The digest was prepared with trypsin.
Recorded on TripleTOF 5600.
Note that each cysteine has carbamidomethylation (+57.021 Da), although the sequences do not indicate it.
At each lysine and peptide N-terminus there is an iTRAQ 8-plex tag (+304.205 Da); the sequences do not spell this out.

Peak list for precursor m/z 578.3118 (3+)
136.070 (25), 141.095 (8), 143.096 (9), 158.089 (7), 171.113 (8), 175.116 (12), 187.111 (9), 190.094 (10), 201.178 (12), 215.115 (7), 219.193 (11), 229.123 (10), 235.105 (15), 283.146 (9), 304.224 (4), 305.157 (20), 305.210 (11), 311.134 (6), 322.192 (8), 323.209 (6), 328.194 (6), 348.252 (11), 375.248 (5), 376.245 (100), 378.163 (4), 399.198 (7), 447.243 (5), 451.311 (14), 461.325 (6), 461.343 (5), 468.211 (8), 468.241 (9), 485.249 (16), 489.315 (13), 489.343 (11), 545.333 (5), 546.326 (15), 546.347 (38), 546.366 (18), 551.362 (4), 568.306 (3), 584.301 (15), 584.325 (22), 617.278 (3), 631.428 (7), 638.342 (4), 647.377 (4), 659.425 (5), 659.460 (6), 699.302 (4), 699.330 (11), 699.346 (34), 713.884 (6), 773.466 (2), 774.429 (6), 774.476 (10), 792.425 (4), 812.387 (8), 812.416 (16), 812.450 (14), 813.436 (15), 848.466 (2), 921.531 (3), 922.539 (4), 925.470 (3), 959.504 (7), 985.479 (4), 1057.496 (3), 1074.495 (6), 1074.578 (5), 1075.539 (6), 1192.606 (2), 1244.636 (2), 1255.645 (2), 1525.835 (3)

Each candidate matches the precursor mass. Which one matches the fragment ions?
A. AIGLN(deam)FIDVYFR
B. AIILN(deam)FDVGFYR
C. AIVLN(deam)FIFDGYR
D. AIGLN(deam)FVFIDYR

A, namely AIGLN(deam)FIDVYFR. Matching the b and y ions to the spectrum gives 15 for A, 5 for B, 4 for C and 11 for D.

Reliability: firm, 98%
Peak labels: 158.09 = y1-NH3; 171.11 = IG internal; 175.12 = y1; 283.15 = YF-CO internal; 305.16 = y2-NH3; 305.21 = intact tag; 311.13 = YF internal; 322.19 = y2; 348.25 = a1; 376.25 = b1; 378.16 = DVY internal; 461.34 = a2; 468.21 = y3-NH3; 485.25 = y3; 489.34 = b2; 546.35 = b3; 584.33 = y4; 659.43 = b4; 699.35 = y5; 774.48 = b5; 812.42 = y6; 921.53 = b6; 959.50 = y7; 1057.50 = y8-NH3; 1074.50 = y8; 1244.64 = y10